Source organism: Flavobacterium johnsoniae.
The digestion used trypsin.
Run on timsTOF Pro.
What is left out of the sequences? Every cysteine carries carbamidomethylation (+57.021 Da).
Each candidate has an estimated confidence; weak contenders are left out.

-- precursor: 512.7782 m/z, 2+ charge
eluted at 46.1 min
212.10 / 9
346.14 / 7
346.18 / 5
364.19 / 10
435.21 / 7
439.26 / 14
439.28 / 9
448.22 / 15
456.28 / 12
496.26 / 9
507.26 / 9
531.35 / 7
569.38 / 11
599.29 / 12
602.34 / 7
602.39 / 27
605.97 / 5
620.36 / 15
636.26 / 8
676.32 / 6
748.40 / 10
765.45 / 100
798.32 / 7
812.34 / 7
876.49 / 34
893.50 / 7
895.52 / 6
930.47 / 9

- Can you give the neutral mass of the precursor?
  1023.542 Da, found by subtracting 1.00728 from the m/z and multiplying the difference by 2.

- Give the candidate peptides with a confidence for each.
    MQYAASLIK: 99%

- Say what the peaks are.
  y5 531.35 | y6 602.39 | y7 765.45 | y8-NH3 876.49 | y8 893.50

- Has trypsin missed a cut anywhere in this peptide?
  It has none.

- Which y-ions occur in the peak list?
  y5, y6, y7 and y8.

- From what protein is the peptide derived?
  Aldehyde oxidase (BKM63_20300, A0A1J7CFH1), residues 114 to 122.

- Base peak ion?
  The ion y7 gives the peak at m/z 765.45; it corresponds to the last 7 residues (YAASLIK), charge 1+.